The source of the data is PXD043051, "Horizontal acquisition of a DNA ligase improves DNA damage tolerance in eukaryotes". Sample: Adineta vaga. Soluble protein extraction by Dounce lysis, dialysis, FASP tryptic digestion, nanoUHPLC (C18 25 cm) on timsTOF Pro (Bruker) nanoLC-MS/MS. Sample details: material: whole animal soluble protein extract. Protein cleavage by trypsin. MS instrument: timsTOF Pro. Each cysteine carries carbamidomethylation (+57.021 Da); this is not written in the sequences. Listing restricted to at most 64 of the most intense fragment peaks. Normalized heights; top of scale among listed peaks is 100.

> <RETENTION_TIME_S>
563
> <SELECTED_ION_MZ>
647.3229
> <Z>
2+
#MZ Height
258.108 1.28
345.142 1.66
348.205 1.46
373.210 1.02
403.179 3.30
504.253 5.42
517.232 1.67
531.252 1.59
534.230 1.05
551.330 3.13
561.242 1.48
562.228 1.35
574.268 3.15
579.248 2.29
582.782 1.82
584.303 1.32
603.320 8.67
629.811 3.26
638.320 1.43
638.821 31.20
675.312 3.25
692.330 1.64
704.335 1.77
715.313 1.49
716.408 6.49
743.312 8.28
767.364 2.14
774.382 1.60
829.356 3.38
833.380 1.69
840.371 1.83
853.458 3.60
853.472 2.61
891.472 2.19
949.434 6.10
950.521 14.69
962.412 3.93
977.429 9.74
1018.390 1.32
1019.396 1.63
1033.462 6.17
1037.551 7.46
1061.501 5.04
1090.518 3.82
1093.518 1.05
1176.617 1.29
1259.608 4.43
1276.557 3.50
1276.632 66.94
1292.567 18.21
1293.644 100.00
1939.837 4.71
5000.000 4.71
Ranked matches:
1. MRDPNEPHIGK	99%
Elemental formula: C54H88N18O17S | Theoretical neutral mass: 1292.6296 Da | Mass error: +1.3 ppm | Matched intensity: 45% | Bond coverage: 6 of 10 | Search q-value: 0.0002 | Neutral mass: 1292.631 Da
Ion assignments: 403.179 is b3; 551.330 is y5; 574.268 is b10^2+; 638.320 is precursor-18^2+; 638.821 is precursor-17^2+; 743.312 is b6; 840.371 is b7; 891.472 is y8; 949.434 is a8; 977.429 is b8; 1090.518 is b9; 1293.644 is precursor
Probably co-isolated: QESPHLVSNGAR/2 at m/z 647.83, with 258.108 is b2; 345.142 is b3; 504.253 is y5; 603.320 is y6; 716.408 is y7; 853.472 is y8; 950.521 is y9; 1037.551 is y10